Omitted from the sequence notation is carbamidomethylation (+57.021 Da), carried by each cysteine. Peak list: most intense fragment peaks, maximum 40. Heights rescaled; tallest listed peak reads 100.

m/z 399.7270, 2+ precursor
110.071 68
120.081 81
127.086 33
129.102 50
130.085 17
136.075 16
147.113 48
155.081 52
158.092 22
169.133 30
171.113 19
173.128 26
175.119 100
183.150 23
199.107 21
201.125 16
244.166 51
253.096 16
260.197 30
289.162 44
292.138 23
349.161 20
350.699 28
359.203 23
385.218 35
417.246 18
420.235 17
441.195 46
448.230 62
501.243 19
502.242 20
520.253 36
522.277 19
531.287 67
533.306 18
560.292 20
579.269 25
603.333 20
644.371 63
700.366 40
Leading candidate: GPLNLER [95%]
Molecular formula: C34H59N11O11
Explained intensity: 26%
Bond coverage: 4 of 6
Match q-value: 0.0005
Organism: Bos taurus
Order not fixed by the main ion series: G1-P2, L5-E6
Ion assignments:
a_2: 127.086
b_2: 155.081
y_1-NH3: 158.092
y_1: 175.119
y_3: 417.246
y_4: 531.287
y_5: 644.371

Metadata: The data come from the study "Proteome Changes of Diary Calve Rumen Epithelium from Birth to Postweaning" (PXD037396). Biological source: Bos taurus. Sample details: strain: Holstein; material: rumen epithelium. Protein digestion was performed with trypsin. Measured on Q Exactive HF (HCD).